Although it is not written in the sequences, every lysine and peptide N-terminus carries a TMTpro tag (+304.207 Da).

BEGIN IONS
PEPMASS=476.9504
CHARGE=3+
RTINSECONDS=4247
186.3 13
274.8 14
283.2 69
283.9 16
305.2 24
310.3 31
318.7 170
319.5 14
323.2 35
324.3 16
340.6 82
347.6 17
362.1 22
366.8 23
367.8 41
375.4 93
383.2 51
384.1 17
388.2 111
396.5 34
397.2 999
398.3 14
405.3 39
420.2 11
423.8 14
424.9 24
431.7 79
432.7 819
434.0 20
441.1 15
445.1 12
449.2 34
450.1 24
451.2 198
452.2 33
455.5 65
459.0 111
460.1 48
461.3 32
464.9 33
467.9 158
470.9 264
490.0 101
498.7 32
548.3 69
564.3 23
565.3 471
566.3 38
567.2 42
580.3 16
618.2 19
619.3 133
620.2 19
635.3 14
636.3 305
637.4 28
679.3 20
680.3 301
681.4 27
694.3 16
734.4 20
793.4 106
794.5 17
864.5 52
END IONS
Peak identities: 283.2 is y2^2+ | 318.7 is y3^2+ | 340.6 is b3^2+ | 375.4 is y4^2+ | 388.2 is b4-H2O^2+ | 397.2 is b4^2+ | 431.7 is y5^2+ | 432.7 is b5^2+ | 451.2 is y1 | 452.2 is y1 M+1 | 470.9 is prec-H2O^3+ | 490.0 is b6^2+ | 548.3 is y2-NH3 | 565.3 is y2 | 566.3 is y2 M+1 | 567.2 is b2 | 619.3 is y3-NH3 | 620.2 is y3-NH3 M+1 | 636.3 is y3 | 637.4 is y3 M+1 | 680.3 is b3 | 681.4 is b3 M+1 | 793.4 is b4 | 794.5 is b4 M+1 | 864.5 is b5
Top hit: DM[Oxidation]LLANK (secure)
Modified residues: oxidation on M2; Elemental formula: C50[13C]14H111N11[15N]4O18S; Monoisotopic mass: 1427.8303 Da; Cleavages seen: 5 of 6; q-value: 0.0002; Protein: Large ribosomal subunit protein uL10 (Rplp0, P14869); Location: 100-106; Order not fixed by the main ion series: D1-M2

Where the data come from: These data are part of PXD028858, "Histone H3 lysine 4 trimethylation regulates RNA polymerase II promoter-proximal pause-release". The specimen is from Mus musculus. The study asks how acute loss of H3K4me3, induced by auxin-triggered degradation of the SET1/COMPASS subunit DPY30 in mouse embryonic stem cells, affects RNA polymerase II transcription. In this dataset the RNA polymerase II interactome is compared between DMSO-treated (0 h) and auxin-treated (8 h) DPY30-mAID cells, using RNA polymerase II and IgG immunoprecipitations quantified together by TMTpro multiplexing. The sample: strain: E14 embryonic stem cells, DPY30-mAID; material: cells; extract: immunoprecipitate; mixed conditions: vehicle (DMSO) 0 h and auxin 8 h; anti-RNA polymerase II and IgG control pull-downs. Proteolytic enzyme: trypsin. MS/MS on Orbitrap Fusion Lumos, fragmentation by CID. MS2 resolution: low (0.5 m/z tolerance).